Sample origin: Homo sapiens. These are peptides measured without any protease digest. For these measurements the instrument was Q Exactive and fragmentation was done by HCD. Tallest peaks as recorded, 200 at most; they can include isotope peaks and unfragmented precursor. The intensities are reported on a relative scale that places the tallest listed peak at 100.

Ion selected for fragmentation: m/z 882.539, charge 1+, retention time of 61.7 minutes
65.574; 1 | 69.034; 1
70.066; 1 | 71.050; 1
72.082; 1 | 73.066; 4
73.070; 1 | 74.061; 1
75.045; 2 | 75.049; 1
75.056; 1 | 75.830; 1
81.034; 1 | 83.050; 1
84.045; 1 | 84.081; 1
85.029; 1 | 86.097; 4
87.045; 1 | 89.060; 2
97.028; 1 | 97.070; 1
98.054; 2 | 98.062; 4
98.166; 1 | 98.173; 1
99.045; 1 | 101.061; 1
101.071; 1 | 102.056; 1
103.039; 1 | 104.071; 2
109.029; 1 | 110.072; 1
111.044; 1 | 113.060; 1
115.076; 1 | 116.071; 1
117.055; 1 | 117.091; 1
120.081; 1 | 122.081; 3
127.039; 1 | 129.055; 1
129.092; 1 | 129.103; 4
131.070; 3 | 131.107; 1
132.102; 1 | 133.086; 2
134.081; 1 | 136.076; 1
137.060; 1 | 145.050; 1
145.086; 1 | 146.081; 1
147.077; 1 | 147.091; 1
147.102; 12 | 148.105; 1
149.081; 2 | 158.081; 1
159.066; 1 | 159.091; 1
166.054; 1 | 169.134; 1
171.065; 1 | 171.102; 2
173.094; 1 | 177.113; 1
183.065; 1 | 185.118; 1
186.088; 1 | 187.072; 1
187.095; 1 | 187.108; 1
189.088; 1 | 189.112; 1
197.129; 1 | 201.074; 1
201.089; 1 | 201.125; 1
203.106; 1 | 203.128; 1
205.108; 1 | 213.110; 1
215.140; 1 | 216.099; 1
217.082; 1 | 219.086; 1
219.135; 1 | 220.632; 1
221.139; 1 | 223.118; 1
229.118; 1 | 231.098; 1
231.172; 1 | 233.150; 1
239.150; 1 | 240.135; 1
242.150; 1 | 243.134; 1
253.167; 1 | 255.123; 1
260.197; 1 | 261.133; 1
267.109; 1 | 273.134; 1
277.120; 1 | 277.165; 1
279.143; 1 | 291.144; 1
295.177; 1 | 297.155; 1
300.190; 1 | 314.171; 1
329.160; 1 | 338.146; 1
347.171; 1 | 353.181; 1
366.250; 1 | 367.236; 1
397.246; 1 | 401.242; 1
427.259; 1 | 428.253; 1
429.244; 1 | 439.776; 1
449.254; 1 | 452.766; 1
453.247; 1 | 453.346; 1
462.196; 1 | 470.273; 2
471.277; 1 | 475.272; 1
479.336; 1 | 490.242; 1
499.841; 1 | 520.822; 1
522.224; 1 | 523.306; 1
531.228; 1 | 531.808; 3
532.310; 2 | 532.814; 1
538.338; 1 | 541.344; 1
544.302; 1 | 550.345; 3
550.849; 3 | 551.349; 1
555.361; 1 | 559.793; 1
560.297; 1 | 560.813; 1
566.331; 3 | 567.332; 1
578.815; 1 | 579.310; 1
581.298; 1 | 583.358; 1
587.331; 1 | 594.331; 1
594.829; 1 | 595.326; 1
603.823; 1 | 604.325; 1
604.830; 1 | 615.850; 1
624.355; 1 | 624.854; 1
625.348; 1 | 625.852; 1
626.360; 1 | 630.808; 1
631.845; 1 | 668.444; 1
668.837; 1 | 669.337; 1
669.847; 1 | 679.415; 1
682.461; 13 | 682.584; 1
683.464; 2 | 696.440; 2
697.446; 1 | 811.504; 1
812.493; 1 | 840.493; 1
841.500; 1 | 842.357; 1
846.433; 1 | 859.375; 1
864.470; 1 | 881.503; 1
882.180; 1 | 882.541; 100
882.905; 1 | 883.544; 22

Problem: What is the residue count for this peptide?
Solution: 8 amino acid residues.

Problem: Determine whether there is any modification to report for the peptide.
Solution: No, none to report.

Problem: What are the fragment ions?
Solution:
- 187.108: y2 +PA
- 300.190: y3 +I
- 682.461: y6 +IRI
- 811.504: y7 +E
- 201.089: b2 +AE
- 314.171: b3 +I
- 470.273: b4 +R
- 583.358: b5 +I
- 696.440: b6 +I
- 453.247: b4-NH3
- 566.331: b5-NH3
- 679.415: b6-NH3
- 173.094: a2
- 555.361: a5
- 668.444: a6
- 882.541: prec
- 70.066: imm. P
- 84.045: imm. E-H2O
- 86.097: imm. L/I
- 102.056: imm. E
- 471.277: b4 13C
- 567.332: b5-NH3 13C
- 683.464: y6 13C
- 697.446: b6 13C
- 883.544: prec 13C

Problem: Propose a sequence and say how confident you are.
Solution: AEIRIIPA [0.98]

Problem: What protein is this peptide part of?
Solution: Delta(24)-sterol reductase (DHCR24, Q15392), residues 227 to 234.

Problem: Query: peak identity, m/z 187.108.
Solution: Assignment for m/z 187.108: y2, i.e. the last 2 residues (PA), charge 1+.

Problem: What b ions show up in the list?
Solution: b2, b3, b4, b5 and b6.